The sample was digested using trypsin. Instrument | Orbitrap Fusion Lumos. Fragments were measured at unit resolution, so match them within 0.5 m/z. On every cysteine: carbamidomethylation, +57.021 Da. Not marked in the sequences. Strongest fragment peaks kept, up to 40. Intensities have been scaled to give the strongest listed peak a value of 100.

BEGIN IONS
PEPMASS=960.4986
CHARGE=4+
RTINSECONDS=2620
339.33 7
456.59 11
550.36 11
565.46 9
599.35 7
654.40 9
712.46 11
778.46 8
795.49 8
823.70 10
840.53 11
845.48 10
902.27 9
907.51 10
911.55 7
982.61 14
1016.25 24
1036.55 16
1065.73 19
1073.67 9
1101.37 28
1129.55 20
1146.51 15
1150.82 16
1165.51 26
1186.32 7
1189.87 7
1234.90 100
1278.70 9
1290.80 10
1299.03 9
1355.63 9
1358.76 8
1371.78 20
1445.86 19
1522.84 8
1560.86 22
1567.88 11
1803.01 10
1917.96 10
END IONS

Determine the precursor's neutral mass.
3837.965 Da [(m/z − 1.00728) × 4].

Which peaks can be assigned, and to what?
845.48: y7, 1073.67: y9, 1358.76: y12, 1445.86: y13, 1560.86: y14, 1803.01: y16, 902.27: y16 2+, 1917.96: y17, 1016.25: y18 2+, 1065.73: y19 2+, 1101.37: y20 2+, 1150.82: y21 2+, 1186.32: y22 2+, 1234.90: y23 2+, 823.70: y23 3+, 1299.03: y24 2+, 1355.63: y25 2+, 599.35: b5, 712.46: b6, 840.53: b7, 911.55: b8, 456.59: b8 2+, 982.61: b9, 1129.55: b10, 565.46: b10 2+, 1371.78: b12, 1522.84: b14-NH3

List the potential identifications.
KQNEVLQAAM[+15.9949]LEPAVAVLDEIDSGLDIDRLQDVSK
Match probability: 99%
Close rivals: none found